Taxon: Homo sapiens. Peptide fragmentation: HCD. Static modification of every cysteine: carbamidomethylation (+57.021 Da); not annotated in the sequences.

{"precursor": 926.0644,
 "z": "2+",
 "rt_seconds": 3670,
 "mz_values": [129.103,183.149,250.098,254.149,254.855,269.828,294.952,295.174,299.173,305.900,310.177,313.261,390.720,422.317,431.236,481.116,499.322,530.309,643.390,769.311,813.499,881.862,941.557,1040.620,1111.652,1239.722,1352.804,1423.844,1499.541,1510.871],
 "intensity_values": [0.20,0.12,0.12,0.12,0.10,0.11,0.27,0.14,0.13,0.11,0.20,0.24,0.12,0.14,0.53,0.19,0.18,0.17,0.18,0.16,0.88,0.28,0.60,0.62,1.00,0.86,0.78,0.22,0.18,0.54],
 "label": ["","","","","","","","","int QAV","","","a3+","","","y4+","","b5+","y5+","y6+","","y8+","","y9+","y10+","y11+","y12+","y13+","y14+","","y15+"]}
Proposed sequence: KVLSALQAVQGLLVAQGR (confidence 99%)
Mods: none | Molecular formula: C82H147N25O23 | Bonds covered: 11 of 17 | Order not shown by the fragments: K1-L3, G11-L12, A15-R18